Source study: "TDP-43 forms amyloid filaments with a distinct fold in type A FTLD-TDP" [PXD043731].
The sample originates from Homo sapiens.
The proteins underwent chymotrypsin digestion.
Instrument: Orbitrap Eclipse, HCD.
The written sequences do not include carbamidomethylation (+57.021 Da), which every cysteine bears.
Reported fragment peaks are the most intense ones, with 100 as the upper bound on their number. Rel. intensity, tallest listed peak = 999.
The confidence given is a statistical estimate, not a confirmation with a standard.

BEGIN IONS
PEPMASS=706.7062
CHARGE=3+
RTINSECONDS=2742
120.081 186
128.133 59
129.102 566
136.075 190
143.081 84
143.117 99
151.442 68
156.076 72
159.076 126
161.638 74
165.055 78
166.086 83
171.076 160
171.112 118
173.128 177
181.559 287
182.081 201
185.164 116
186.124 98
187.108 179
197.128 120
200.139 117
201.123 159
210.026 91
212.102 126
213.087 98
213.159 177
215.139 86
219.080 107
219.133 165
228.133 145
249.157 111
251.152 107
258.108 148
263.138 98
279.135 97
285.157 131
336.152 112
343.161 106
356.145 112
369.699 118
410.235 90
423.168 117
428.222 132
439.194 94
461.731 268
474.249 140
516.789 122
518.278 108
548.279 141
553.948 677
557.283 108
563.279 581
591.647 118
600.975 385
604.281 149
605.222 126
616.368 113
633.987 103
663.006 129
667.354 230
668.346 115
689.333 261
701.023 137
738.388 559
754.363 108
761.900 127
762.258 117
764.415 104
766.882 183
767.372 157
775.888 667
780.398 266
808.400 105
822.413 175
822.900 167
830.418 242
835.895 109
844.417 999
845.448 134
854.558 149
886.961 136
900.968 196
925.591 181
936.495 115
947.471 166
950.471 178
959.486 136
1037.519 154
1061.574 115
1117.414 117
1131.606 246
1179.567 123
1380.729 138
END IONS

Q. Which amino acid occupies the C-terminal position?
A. L/I, leucine or isoleucine.

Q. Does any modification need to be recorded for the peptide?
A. Yes. On the peptide: deamidation on N13.

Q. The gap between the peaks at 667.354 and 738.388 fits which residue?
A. Observed difference: 71.034. Matching residue: alanine (A). Residue mass: 71.037.

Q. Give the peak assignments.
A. {"y2": 219.133, "y13": 1380.729, "y15²⁺": 761.900, "b4": 428.222, "b5²⁺": 263.138, "b7": 667.354, "b8": 738.388, "b8²⁺": 369.699, "b13": 1179.567, "b14²⁺": 668.346, "b16²⁺": 775.888, "b17²⁺": 844.417, "b18²⁺": 900.968, "y2-H2O": 201.123, "y9-NH3": 1037.519, "b16-H2O²⁺": 766.882, "b16-NH3²⁺": 767.372, "b17-NH3²⁺": 835.895, "a2": 129.102, "p-NH3³⁺": 701.023}

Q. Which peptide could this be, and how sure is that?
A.
* VGRDPAAAPATGN[Deamidated]RNTHLVSL | 90%